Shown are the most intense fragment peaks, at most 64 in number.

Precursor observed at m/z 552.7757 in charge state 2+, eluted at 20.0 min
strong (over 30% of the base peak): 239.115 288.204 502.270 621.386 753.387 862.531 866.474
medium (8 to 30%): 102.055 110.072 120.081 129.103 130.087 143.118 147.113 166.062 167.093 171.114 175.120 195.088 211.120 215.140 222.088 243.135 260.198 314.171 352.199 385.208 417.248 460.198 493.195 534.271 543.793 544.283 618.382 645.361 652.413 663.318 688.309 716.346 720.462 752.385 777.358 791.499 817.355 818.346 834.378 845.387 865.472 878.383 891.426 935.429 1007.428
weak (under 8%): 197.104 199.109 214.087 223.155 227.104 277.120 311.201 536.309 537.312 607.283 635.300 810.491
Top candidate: GRMDLDELR
Est. probability: 0.90
Could also be: none in contention
Chemical formula: C44H77N15O16S | Calculated mass: 1103.5393 Da | Mass error: -2.3 ppm | Source protein: Cysteine desulfurase (DVU_0664, Q72EB4) | Protein positions: 125-133 | Taxon: Nitratidesulfovibrio vulgaris | Observed mass: 1103.537 Da | Residues whose order the peaks leave open: G1-R2, M3-D4, L5-D6
Peak assignments: y2 (288.204) | b7 (817.355) | y1 (175.120) | b6 (688.309) | b4-NH3++ (222.088) | y3 (417.248) | immonium E (102.055) | y5 (645.361) | y7 (891.426) | b4 (460.198) | b2-NH3 (197.104)
Probable second peptide in the scan: THISEFELK (2+, m/z 552.29): y1 (147.113) | b2 (239.115) | y2 (260.198) | b3 (352.199) | y4 (536.309) | y6 (752.385) | y7 (865.472)

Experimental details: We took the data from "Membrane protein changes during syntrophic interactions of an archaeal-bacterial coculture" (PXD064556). Species in the dataset: Nitratidesulfovibrio vulgaris str. Hildenborough and Methanococcus maripaludis S2. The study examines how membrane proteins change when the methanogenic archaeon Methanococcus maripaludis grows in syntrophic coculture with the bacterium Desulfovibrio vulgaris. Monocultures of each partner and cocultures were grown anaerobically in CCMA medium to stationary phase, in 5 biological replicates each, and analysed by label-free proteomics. Conditions of this sample: material: whole cells; medium: CCMA medium, anaerobic, 37 °C; time: stationary phase. The proteins underwent trypsin digestion. Which instrument and fragmentation? Orbitrap Exploris 480 and HCD.